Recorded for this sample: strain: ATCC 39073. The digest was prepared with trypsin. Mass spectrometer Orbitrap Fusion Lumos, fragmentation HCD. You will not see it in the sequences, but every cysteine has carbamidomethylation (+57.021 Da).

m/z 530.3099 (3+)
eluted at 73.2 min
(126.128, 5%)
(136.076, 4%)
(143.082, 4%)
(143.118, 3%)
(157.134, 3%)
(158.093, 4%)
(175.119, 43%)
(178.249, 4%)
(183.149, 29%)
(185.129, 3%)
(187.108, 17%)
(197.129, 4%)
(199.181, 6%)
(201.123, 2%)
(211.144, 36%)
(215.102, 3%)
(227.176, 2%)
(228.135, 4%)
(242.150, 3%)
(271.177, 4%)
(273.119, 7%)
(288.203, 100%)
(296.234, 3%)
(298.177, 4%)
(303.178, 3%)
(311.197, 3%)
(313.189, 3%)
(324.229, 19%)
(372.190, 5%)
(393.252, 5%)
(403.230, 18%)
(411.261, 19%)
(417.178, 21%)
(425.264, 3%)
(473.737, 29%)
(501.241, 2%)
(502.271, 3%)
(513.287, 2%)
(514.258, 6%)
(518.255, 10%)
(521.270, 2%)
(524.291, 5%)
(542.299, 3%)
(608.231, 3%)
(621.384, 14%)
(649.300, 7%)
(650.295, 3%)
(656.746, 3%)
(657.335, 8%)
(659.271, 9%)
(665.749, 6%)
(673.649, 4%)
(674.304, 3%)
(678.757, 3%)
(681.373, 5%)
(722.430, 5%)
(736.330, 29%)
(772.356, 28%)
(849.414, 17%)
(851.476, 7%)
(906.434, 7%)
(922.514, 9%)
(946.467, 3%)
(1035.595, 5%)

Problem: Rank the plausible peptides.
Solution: AAVQALLAETPVLHR (confidence 98%)

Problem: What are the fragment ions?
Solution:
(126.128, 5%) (unassigned)
(136.076, 4%) (unassigned)
(143.082, 4%) (b2)
(143.118, 3%) (unassigned)
(157.134, 3%) (unassigned)
(158.093, 4%) (y1-NH3)
(175.119, 43%) (y1)
(178.249, 4%) (unassigned)
(183.149, 29%) (unassigned)
(185.129, 3%) (unassigned)
(187.108, 17%) (unassigned)
(197.129, 4%) (unassigned)
(199.181, 6%) (unassigned)
(201.123, 2%) (unassigned)
(211.144, 36%) (unassigned)
(215.102, 3%) (unassigned)
(227.176, 2%) (unassigned)
(228.135, 4%) (unassigned)
(242.150, 3%) (b3)
(271.177, 4%) (unassigned)
(273.119, 7%) (unassigned)
(288.203, 100%) (unassigned)
(296.234, 3%) (unassigned)
(298.177, 4%) (unassigned)
(303.178, 3%) (unassigned)
(311.197, 3%) (y5++)
(313.189, 3%) (unassigned)
(324.229, 19%) (unassigned)
(372.190, 5%) (unassigned)
(393.252, 5%) (unassigned)
(403.230, 18%) (unassigned)
(411.261, 19%) (unassigned)
(417.178, 21%) (unassigned)
(425.264, 3%) (y3)
(473.737, 29%) (unassigned)
(501.241, 2%) (unassigned)
(502.271, 3%) (unassigned)
(513.287, 2%) (unassigned)
(514.258, 6%) (unassigned)
(518.255, 10%) (unassigned)
(521.270, 2%) (unassigned)
(524.291, 5%) (unassigned)
(542.299, 3%) (unassigned)
(608.231, 3%) (unassigned)
(621.384, 14%) (y5)
(649.300, 7%) (unassigned)
(650.295, 3%) (unassigned)
(656.746, 3%) (unassigned)
(657.335, 8%) (unassigned)
(659.271, 9%) (unassigned)
(665.749, 6%) (unassigned)
(673.649, 4%) (unassigned)
(674.304, 3%) (unassigned)
(678.757, 3%) (unassigned)
(681.373, 5%) (unassigned)
(722.430, 5%) (y6)
(736.330, 29%) (unassigned)
(772.356, 28%) (unassigned)
(849.414, 17%) (unassigned)
(851.476, 7%) (y7)
(906.434, 7%) (unassigned)
(922.514, 9%) (y8)
(946.467, 3%) (unassigned)
(1035.595, 5%) (y9)

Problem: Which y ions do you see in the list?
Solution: y1, y3, y5, y6, y7, y8 and y9.

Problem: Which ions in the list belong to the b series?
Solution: b2 and b3.

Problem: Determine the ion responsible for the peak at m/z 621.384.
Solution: m/z 621.384 is labelled y5, which refers to the last 5 residues (PVLHR), charge 1+.